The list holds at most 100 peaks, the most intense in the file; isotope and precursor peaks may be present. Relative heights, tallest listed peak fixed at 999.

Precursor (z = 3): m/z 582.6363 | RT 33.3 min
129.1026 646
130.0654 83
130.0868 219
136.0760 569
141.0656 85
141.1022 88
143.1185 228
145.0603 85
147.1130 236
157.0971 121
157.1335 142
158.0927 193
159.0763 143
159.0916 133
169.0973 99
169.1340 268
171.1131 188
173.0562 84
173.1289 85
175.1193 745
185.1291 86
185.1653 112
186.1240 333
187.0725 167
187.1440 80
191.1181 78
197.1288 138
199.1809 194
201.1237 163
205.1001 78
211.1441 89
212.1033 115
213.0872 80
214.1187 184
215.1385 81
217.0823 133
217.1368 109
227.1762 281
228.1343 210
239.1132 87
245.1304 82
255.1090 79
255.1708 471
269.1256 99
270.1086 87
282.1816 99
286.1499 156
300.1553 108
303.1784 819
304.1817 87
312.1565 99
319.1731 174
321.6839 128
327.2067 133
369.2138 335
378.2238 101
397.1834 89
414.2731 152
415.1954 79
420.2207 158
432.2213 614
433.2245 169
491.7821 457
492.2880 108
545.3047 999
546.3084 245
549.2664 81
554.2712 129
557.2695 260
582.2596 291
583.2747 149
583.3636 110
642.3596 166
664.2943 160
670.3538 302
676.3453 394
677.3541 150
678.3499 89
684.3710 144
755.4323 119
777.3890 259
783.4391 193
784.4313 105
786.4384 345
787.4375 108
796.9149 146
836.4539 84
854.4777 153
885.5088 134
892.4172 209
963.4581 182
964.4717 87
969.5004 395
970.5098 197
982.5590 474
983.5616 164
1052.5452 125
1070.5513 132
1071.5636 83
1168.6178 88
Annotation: 545.30 is y4+; 303.18 is y2+; 175.12 is y1+; 432.22 is y3+; 969.50 is b9+; 676.35 is y5+; 670.35 is b6+; 557.27 is b5+; 777.39 is y6+; 546.31 is y4+ isotope; 892.42 is y7+; 970.51 is b9+ isotope; 158.09 is y1-NH3+; 783.44 is b7+; 963.46 is y8+; 433.22 is y3+ isotope; 642.36 is a6+; 286.15 is y2-NH3+; 854.48 is b8+; 677.35 is y5+ isotope; 1070.55 is b10+; 1052.55 is b10-H2O+; 300.16 is int IAD; 304.18 is y2+ isotope; 145.06 is a2+; 173.06 is b2+; 1071.56 is b10+ isotope; 415.20 is y3-NH3+
Leading candidate: DGIDRLIADTMIEQR 0.99
PTMs: none
Formula: C72H124N22O26S
Error: +5.3 ppm
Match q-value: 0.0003
Protein match: Lipoprotein (NITMOv2_0584, A0A0K2G7W4)
Taxon: Nitrospira moscoviensis
Measured neutral mass: 1744.887 Da
Residues whose order the peaks leave open: D1-G2, I3-R5

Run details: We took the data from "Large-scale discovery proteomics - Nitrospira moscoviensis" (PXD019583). The sample was taken from Nitrospira moscoviensis. Sample conditions: strain: M-1; genome: NZ_CP011801.1; material: cells; medium: NOB mineral salts medium with nitrite; setting: membrane bioreactor, steady state; extract: membrane protein fraction (DDM solubilised). Digestion: trypsin. The instrument was Q Exactive.